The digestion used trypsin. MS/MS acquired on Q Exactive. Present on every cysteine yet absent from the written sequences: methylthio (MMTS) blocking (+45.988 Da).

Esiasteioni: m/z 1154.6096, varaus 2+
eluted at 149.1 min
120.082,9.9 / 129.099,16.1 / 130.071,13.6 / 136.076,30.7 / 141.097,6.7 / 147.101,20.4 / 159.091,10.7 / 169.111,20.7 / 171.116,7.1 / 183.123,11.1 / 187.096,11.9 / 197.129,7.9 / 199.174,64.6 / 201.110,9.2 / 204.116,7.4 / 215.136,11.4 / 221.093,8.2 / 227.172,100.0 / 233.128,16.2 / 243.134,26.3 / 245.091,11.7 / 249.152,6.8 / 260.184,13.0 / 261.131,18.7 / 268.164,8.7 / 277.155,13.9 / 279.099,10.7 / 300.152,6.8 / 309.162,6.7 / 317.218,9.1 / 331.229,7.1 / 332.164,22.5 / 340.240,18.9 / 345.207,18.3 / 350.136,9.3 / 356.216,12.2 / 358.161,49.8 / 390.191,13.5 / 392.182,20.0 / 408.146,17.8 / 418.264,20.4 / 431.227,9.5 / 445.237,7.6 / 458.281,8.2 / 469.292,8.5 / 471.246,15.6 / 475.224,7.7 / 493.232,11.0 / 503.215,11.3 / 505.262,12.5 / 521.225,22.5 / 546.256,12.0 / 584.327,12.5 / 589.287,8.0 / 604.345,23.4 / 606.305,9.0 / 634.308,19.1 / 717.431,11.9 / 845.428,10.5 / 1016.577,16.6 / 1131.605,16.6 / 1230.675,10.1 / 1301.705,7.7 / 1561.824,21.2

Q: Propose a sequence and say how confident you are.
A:
1) LLIEDYPYAVDGLEIWSAIK, almost certain

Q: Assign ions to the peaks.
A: [(136.076, "Imm-Y"), (159.091, "Imm-W"), (227.172, "b2"), (300.152, "internal GLE"), (331.229, "y3"), (356.216, "internal LIE"), (358.161, "internal IED"), (418.264, "y4"), (431.227, "internal PYAV"), (471.246, "internal LIED"), (521.225, "internal IEDY"), (546.256, "internal PYAVD"), (584.327, "b5"), (604.345, "y5"), (717.431, "y6"), (1016.577, "y9"), (1131.605, "y10"), (1230.675, "y11"), (1301.705, "y12"), (1561.824, "y14")]

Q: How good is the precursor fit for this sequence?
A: Using the theoretical m/z of 1154.6092, one obtains an error of +0.3 ppm.

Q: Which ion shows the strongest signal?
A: Ion b2 is the peak at m/z 227.172: the first 2 residues (LL), charge 1+.